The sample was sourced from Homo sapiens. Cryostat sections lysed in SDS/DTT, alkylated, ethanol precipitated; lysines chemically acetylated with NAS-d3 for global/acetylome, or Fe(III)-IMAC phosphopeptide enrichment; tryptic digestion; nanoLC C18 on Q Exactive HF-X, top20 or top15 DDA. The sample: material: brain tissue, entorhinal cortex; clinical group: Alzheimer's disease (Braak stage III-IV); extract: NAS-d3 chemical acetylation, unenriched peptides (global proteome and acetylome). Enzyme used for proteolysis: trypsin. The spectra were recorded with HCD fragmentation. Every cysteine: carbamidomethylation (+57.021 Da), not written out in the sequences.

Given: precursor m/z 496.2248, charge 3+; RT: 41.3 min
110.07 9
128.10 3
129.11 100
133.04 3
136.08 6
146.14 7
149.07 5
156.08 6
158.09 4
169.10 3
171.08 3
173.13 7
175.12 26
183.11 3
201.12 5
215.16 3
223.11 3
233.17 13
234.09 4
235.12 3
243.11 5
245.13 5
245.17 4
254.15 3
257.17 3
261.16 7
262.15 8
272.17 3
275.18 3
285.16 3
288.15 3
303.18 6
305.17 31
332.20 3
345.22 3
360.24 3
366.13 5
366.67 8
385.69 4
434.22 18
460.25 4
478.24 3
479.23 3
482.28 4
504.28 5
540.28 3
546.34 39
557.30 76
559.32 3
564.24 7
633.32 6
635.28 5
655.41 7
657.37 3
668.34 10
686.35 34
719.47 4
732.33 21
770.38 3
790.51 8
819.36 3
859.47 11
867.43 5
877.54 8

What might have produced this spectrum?
CTVDGSPHELESR (confidence 99%)

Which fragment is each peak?
mz,ion
110.07,H immonium
133.04,a1
158.09,y1-NH3
175.12,y1
234.09,a2
245.13,y2-NH3
262.15,y2
385.69,y6(2+)
434.22,y7(2+)
504.28,y4
633.32,y5
770.38,y6
867.43,y7

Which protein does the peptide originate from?
Striatin-4 (STRN4, Q9NRL3), residues 337 to 349.